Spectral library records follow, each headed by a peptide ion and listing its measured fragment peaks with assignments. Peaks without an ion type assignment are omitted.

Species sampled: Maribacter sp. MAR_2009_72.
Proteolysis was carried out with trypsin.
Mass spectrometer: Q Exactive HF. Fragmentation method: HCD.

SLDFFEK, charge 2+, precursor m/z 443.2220
mz: 84.081, int: 5 immonium K-17
mz: 86.097, int: 56 immonium L/I
mz: 88.040, int: 9 immonium D
mz: 120.081, int: 9 immonium F
mz: 129.102, int: 13 y1-18
mz: 130.086, int: 5 y1-17
mz: 147.113, int: 7 y1
mz: 173.128, int: 100 a2
mz: 183.113, int: 12 b2-18
mz: 201.123, int: 14 b2
mz: 235.107, int: 5 int(DF-28)
mz: 258.147, int: 9 y2-18
mz: 263.103, int: 9 int(DF)
mz: 276.155, int: 6 y2
mz: 277.118, int: 5 int(FE)
mz: 316.147, int: 2 b3
mz: 410.172, int: 5 int(DFF)
mz: 423.222, int: 9 y3
mz: 570.290, int: 7 y4
mz: 685.320, int: 12 y5
Confidence: 98%

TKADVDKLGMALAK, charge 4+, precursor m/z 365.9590
mz: 104.053, int: 14 immonium M
mz: 129.102, int: 100 y1-18
mz: 130.086, int: 21 y1-17
mz: 147.113, int: 40 y1
mz: 166.120, int: 8 y3^2
mz: 200.139, int: 9 y2-18
mz: 201.123, int: 10 y2-17
mz: 208.610, int: 4 b4^2
mz: 212.139, int: 7 b2-18
mz: 218.150, int: 50 y2
mz: 230.150, int: 12 b2
mz: 283.177, int: 3 b3-18
mz: 301.185, int: 5 b3
mz: 331.234, int: 26 y3
mz: 402.269, int: 24 y4
mz: 414.234, int: 4 int(KADV)
mz: 416.211, int: 12 b4
mz: 464.759, int: 6 b9^2
mz: 515.281, int: 5 b5
mz: 530.282, int: 3 b10^2
mz: 590.328, int: 10 y6
mz: 630.308, int: 8 b6
mz: 703.415, int: 7 y7
Confidence: 99%

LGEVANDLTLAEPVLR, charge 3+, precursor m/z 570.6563
mz: 143.118, int: 7 a2
mz: 157.134, int: 7 int(LA-28)
mz: 169.134, int: 16 int(PV-28)
mz: 171.112, int: 16 b2
mz: 175.119, int: 30 y1
mz: 185.129, int: 9 int(LA)
mz: 187.071, int: 6 int(GE)
mz: 187.144, int: 14 int(LT-28)
mz: 197.129, int: 7 int(PV)
mz: 201.087, int: 10 int(AE)
mz: 215.139, int: 8 int(LT)
mz: 242.665, int: 14 y4^2
mz: 271.177, int: 6 y2-17
mz: 286.140, int: 8 int(GEV)
mz: 288.202, int: 10 y2
mz: 300.156, int: 15 b3
mz: 301.114, int: 5 int(AND)
mz: 371.230, int: 7 a4
mz: 387.272, int: 6 y3
mz: 399.222, int: 9 b4
mz: 467.297, int: 10 y4-17
mz: 484.324, int: 100 y4
mz: 595.357, int: 6 y5-18
mz: 613.369, int: 38 y5
mz: 684.403, int: 84 y6
mz: 699.330, int: 20 b7
mz: 797.487, int: 32 y7
mz: 895.454, int: 20 b9-18
mz: 898.536, int: 37 y8
mz: 913.459, int: 6 b9
Confidence: 90%

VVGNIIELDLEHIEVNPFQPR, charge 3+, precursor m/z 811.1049
mz: 171.149, int: 100 a2
mz: 172.072, int: 18 int(GN)
mz: 199.144, int: 44 b2
mz: 215.139, int: 18 int(IE-28)
mz: 243.133, int: 12 int(IE)
mz: 271.140, int: 16 int(VGN)
mz: 272.172, int: 34 y2
mz: 285.156, int: 37 int(GNI)
mz: 370.208, int: 21 b4
mz: 384.225, int: 17 int(VGNI)
mz: 466.265, int: 11 b5-17
mz: 471.246, int: 11 int(IELD)
mz: 483.295, int: 16 b5
mz: 618.828, int: 24 y10^2
mz: 644.352, int: 52 y5
mz: 739.889, int: 12 y12^2
mz: 758.394, int: 48 y6
mz: 797.402, int: 14 y13^2
mz: 853.948, int: 19 y14^2
mz: 857.463, int: 40 y7
mz: 909.459, int: 13 y15-18^2
mz: 918.468, int: 34 y15^2
mz: 975.011, int: 71 y16^2
mz: 986.506, int: 87 y8
mz: 1031.560, int: 12 y17^2
mz: 1032.054, int: 18 y17^2 M+1
mz: 1099.589, int: 56 y9
mz: 1108.578, int: 12 y19-17^2
mz: 1117.091, int: 49 y19^2
mz: 1236.648, int: 54 y10
mz: 1365.698, int: 31 y11
mz: 1478.779, int: 13 y12
mz: 1593.797, int: 21 y13
Confidence: 99%